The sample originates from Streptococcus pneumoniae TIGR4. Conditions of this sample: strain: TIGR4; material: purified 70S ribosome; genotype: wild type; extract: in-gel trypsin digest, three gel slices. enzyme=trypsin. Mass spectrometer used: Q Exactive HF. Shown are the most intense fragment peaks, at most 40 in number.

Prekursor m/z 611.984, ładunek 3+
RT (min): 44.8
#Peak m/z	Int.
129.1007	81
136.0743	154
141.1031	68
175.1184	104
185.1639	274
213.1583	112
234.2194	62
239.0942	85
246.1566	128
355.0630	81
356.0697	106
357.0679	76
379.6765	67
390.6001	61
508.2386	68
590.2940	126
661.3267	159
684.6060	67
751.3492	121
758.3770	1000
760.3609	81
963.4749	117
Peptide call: VLYDKTNEIPANTEAR
Estimated probability: 90%
PTMs: none
Calculated monoisotopic mass: 1832.9268 Da
Intensity explained: 70%
Backbone bonds with an ion: 7 of 15
Source protein: Maltooligosaccharide ABC transporter solute-binding lipoprotein (malX, P59213)
Protein positions: 336-351
Residues whose order the peaks leave open: V1-L2, Y3-E8, N12-E14
Peak assignments: Imm-Y at 136.0743, y1 at 175.1184, a2 at 185.1639, b2 at 213.1583, y2 at 246.1566, internal YDKT at 508.2386, y5 at 590.2940, y6 at 661.3267, y7 at 758.3770, b8 at 963.4749